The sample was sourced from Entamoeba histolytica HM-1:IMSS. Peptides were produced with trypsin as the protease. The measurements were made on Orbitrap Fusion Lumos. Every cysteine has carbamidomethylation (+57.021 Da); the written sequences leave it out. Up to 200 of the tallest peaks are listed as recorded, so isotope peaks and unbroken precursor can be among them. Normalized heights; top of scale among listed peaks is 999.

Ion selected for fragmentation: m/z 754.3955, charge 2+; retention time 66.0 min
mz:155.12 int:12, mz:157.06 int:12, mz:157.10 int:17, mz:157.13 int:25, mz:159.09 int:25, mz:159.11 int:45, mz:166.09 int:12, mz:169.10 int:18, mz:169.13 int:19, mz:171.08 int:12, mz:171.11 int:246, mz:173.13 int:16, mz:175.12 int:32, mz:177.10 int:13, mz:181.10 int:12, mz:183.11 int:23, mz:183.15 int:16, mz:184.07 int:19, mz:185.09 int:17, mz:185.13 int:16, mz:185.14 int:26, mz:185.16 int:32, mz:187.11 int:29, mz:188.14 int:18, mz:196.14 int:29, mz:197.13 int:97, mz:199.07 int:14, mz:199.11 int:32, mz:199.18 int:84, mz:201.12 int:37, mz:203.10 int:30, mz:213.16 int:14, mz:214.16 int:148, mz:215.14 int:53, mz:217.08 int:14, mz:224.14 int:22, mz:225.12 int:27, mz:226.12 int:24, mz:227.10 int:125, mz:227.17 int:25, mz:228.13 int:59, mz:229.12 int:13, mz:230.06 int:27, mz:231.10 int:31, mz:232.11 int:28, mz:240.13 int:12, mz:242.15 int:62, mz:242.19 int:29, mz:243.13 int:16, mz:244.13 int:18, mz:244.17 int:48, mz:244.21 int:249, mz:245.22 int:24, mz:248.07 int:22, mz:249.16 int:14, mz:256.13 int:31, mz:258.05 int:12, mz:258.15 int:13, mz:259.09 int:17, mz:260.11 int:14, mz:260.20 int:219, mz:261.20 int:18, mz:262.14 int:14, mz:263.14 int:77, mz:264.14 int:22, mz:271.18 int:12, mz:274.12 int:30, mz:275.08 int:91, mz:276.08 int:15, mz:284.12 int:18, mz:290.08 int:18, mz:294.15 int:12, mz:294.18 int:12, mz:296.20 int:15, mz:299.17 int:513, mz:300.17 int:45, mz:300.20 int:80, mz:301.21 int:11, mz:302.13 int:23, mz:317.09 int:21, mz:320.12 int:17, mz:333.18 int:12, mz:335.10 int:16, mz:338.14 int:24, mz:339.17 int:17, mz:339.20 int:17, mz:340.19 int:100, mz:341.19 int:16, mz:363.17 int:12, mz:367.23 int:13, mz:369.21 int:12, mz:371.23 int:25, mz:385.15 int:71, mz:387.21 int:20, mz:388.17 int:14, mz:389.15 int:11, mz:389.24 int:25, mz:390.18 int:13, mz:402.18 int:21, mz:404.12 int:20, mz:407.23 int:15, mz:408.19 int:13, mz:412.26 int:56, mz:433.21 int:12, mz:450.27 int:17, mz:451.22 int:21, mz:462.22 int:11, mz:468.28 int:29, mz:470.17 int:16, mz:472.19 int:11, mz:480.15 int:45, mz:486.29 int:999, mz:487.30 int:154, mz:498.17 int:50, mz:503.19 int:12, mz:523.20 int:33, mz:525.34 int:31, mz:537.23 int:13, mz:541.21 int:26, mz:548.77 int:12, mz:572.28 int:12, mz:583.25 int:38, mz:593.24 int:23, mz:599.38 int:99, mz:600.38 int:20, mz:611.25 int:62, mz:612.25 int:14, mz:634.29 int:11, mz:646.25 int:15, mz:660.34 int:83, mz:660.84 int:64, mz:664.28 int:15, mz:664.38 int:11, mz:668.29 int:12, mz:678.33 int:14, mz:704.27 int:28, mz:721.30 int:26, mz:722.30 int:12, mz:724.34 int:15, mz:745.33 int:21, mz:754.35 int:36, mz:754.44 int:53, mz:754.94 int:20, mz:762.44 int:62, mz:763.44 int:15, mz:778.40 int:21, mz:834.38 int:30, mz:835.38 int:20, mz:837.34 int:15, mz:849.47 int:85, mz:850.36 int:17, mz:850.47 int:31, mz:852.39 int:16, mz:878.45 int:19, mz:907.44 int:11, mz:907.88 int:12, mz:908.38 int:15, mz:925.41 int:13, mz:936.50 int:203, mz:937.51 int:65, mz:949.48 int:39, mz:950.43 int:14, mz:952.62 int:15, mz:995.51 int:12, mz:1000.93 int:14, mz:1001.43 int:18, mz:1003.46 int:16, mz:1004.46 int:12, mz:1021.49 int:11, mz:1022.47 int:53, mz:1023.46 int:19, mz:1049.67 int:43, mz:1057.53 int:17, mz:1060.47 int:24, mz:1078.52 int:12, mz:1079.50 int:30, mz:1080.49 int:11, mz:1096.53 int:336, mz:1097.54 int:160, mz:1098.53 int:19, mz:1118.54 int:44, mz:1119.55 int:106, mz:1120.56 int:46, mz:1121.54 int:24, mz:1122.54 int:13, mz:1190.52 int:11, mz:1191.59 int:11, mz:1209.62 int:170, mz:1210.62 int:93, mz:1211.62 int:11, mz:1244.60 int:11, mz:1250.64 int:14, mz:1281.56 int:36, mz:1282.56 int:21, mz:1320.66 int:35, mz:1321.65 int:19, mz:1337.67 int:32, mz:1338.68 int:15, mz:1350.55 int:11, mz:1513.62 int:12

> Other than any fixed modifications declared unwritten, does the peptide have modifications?
None.

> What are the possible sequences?
1) AVQICSSYIPELK, 0.99

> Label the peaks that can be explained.
171.11 (b2); 199.11 (int PE-28); 214.16 (int QI-28); 215.14 (int EL-28); 225.12 (int EL-18); 227.10 (int PE); 228.13 (int VQ); 230.06 (int CS-18); 242.15 (int QI); 242.19 (y2-18); 243.13 (int EL); 248.07 (int CS); 260.20 (y2); 261.20 (y2 iso1); 271.18 (a3); 274.12 (int IC); 299.17 (b3); 300.17 (b3 iso1); 317.09 (int CSS-18); 320.12 (int SSY-18); 335.10 (int CSS); 338.14 (int SSY); 340.19 (int IPE); 341.19 (int IPE iso1); 371.23 (y3-18); 389.24 (y3); 402.18 (int QIC); 412.26 (b4); 451.22 (int SSYI); 468.28 (y4-18); 486.29 (y4); 487.30 (y4 iso1); 498.17 (int CSSY); 548.77 (y9(2+)); 572.28 (b5); 599.38 (y5); 600.38 (y5 iso1); 660.34 (y11-18(2+)); 660.84 (y11-18(2+) iso1); 762.44 (y6); 763.44 (y6 iso1); 849.47 (y7); 850.47 (y7 iso1); 936.50 (y8); 937.51 (y8 iso1); 1078.52 (y9-18); 1096.53 (y9); 1097.54 (y9 iso1); 1098.53 (y9 iso2); 1119.55 (b10); 1120.56 (b10 iso1); 1209.62 (y10); 1210.62 (y10 iso1); 1211.62 (y10 iso2); 1320.66 (y11-17); 1321.65 (y11-17 iso1); 1337.67 (y11); 1338.68 (y11 iso1)